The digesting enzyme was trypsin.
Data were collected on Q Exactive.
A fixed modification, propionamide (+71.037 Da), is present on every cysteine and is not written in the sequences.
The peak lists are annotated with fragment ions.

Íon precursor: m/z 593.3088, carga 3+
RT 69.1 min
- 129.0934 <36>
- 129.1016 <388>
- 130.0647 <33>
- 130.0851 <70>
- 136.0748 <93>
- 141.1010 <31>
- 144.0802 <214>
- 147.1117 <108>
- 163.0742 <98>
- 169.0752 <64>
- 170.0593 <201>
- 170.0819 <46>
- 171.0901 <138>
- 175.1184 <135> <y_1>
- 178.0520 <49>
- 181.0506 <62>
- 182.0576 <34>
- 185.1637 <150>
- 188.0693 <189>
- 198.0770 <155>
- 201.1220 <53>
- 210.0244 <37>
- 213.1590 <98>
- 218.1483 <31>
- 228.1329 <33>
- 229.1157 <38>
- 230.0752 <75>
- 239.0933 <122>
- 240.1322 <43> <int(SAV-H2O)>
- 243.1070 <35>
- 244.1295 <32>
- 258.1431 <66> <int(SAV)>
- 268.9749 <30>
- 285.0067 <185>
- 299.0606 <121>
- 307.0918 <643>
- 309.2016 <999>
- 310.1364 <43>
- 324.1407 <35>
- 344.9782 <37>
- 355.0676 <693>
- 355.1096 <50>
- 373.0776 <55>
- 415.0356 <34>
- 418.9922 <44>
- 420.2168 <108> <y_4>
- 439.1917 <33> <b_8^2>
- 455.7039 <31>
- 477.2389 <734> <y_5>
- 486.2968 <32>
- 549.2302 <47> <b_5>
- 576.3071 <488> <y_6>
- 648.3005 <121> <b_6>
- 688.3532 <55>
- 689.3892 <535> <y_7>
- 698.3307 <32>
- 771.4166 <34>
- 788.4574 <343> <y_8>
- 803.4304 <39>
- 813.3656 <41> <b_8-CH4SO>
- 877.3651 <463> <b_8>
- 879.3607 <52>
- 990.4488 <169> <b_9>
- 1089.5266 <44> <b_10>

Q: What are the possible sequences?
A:
- M[Oxidation]DKSAVNDIVLVGGSTR: 0.99

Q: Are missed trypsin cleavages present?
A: 1 (after K3).

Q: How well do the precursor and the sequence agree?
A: The calculated value is m/z 593.3086, and the resulting error is +0.3 ppm.